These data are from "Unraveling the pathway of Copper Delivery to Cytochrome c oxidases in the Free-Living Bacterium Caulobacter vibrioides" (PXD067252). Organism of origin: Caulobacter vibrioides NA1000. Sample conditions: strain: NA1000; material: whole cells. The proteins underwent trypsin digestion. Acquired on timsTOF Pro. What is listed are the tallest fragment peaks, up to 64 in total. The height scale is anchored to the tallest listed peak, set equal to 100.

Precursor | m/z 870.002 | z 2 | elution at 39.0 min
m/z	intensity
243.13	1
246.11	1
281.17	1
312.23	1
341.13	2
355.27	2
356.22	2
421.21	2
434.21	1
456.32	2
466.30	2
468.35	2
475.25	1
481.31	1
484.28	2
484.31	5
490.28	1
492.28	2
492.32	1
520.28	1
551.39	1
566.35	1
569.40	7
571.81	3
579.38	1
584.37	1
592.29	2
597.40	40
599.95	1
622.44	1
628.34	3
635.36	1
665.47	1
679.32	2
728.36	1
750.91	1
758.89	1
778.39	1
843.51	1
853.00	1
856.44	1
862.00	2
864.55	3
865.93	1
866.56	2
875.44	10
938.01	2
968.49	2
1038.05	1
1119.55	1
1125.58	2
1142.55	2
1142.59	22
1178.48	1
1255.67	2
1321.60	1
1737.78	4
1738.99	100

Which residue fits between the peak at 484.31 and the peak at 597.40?
The peaks are 113.09 apart, matching leucine or isoleucine (L/I) with residue mass 113.08.

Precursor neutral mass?
1737.989 Da, found by subtracting 1.00728 from the m/z and multiplying the difference by 2.

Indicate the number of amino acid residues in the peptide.
Residue count: 16.

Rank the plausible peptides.
KILEIPGLPVSGTC[+57.0215]VR
Certainty: very strong, 99%

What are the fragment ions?
1738.99: precursor | 597.40: b5 | 1142.59: y11 | 875.44: y8 | 569.40: a5 | 484.31: b4 | 864.55: b8 | 571.81: y11^2 | 628.34: y12^2 | 456.32: a4 | 355.27: b3 | 1125.58: y11-17 | 679.32: y6 | 1255.67: y12 | 592.29: y5 | 466.30: b4-18 | 356.22: ILE internal | 778.39: y7 | 434.21: y3 | 579.38: b5-18 | 481.31: b9^2

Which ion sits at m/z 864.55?
The signal at m/z 864.55 corresponds to b8, namely the first 8 residues (KILEIPGL), charge 1+.

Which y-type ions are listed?
y3, y5, y6, y7, y8, y11 and y12.